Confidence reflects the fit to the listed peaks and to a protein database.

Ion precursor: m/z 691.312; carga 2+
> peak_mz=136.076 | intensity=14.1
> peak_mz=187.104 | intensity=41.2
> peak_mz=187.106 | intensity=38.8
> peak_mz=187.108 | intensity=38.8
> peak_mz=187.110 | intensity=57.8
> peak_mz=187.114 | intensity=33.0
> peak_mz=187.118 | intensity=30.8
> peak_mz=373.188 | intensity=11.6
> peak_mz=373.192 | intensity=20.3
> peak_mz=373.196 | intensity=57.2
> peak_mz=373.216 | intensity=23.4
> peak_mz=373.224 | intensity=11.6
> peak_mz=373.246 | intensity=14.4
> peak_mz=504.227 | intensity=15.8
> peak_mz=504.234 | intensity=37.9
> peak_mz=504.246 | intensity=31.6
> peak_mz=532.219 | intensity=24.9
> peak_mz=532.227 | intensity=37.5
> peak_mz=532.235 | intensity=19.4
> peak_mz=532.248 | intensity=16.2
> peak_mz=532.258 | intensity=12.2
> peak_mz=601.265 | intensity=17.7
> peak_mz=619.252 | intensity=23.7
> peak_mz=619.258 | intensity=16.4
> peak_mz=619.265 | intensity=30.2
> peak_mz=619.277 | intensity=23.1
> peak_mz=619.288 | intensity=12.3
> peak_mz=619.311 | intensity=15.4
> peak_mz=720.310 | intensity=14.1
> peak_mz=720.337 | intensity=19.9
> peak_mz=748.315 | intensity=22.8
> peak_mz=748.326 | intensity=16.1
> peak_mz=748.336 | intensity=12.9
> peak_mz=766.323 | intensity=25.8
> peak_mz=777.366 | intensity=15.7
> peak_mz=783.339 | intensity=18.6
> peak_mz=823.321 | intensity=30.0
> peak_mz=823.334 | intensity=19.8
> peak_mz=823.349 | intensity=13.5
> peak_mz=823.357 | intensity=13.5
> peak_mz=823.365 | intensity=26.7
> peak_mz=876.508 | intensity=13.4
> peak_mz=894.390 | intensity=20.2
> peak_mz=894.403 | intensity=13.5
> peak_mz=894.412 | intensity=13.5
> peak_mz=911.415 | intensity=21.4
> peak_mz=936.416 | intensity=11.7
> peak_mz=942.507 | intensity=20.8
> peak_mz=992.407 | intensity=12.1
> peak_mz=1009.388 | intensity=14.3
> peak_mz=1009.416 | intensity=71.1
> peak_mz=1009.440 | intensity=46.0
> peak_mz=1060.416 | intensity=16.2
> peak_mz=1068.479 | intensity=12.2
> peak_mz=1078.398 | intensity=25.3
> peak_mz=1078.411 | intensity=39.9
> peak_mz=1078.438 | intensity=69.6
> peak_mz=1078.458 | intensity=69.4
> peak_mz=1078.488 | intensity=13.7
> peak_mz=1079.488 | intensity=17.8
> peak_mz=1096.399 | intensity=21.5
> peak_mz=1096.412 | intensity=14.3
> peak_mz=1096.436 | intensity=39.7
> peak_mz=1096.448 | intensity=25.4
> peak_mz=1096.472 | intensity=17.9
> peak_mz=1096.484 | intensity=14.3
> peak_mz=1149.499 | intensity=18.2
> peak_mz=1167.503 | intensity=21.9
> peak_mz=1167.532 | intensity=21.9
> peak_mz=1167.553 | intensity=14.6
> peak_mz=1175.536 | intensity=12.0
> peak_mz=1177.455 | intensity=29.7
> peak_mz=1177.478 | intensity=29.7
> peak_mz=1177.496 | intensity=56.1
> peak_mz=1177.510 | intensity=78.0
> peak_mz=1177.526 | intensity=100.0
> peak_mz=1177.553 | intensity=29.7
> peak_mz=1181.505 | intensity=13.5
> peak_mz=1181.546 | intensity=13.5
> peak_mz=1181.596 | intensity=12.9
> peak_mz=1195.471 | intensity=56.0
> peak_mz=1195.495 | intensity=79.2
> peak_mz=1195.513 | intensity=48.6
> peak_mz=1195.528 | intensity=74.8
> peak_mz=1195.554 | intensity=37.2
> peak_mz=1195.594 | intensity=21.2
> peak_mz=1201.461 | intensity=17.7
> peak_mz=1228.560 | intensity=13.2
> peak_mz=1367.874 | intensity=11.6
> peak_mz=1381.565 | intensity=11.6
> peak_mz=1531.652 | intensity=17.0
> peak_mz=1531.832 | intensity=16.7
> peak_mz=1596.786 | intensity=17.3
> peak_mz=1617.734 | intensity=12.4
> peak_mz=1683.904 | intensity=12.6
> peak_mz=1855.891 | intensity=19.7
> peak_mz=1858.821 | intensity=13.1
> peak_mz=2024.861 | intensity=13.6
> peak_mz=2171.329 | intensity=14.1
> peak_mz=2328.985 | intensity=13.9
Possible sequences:
1. [-17.0265]-QPWHSFGADSVPA [confident]
Chemical formula: C64H84N16O19
Calculated mass: 1380.6099 Da
Intensity explained: 20%
Cleavages seen: 8 of 12
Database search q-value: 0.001
Protein match: Amyloid-beta precursor protein (APP, P05067)
Position in protein: 619-631
Protein's organism: Homo sapiens
Measured neutral mass: 1380.609 Da
Residues whose order the peaks leave open: Q1-H4, P12-A13
Annotated peaks: 187.108 (y2), 504.234 (a4), 532.227 (b4), 619.265 (b5), 748.315 (b6-H2O), 766.323 (b6), 823.349 (b7), 894.390 (b8), 992.407 (b9-NH3), 1009.416 (b9), 1078.438 (b10-H2O), 1096.448 (b10), 1177.510 (b11-H2O), 1195.513 (b11)

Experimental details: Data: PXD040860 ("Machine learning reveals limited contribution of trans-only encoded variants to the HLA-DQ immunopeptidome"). The sample is from Homo sapiens. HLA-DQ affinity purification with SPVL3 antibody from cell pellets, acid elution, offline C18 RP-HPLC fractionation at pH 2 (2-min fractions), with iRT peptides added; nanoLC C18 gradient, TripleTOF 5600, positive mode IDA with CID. Experimental condition: run type: fraction series; strain: IHW09072; material: HLA-homozygous B lymphoblastoid cells; medium: RPMI with 15% fetal bovine serum and sodium pyruvate; extract: HLA-DQ-bound peptides (SPVL3 antibody affinity eluate); fraction: RP-HPLC fraction 23. The analysis was done without digesting the sample with a protease. The mass spectrometer was TripleTOF 5600.